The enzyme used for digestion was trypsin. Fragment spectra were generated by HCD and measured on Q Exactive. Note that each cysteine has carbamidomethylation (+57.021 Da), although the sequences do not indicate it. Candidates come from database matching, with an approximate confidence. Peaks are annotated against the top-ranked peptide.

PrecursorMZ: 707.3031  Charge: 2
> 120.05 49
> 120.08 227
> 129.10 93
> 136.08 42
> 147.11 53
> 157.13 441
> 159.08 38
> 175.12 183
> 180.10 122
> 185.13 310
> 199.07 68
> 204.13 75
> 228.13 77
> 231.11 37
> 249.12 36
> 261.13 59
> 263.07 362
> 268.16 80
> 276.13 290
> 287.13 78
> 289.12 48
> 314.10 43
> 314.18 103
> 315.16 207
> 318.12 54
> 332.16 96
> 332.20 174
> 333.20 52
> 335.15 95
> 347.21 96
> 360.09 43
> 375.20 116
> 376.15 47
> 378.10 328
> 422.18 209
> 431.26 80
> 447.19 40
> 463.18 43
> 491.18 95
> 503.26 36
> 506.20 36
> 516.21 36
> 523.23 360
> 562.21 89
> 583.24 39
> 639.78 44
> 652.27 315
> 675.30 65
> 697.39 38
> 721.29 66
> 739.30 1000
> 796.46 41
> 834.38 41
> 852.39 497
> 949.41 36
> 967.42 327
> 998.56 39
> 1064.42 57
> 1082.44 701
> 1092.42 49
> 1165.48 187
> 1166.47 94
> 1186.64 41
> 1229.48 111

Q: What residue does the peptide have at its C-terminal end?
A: Arginine, written R.

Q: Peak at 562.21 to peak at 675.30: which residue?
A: Difference 113.09, in line with leucine or isoleucine (L/I) (residue mass 113.08).

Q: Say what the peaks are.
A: 175.12 is y1; 335.15 is y2; 422.18 is y3; 523.23 is y4; 652.27 is y5; 739.30 is y6; 852.39 is y7; 967.42 is y8; 1082.44 is y9; 1229.48 is y10; 185.13 is b2; 332.16 is b3; 447.19 is b4; 562.21 is b5; 675.30 is b6; 318.12 is y2-NH3; 506.20 is y4-NH3; 721.29 is y6-H2O; 834.38 is y7-H2O; 949.41 is y8-H2O; 1165.48 is y10-CH4SO; 268.16 is b3-CH4SO; 157.13 is a2; 261.13 is LM[+15.9949] internal; 263.07 is M[+15.9949]D internal; 376.15 is LM[+15.9949]D internal; 378.10 is M[+15.9949]DD internal; 491.18 is LM[+15.9949]DD internal

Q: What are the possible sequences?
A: ALM[+15.9949]DDLSETSCR
Match probability: 0.99

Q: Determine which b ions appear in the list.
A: b2, b3, b4, b5 and b6.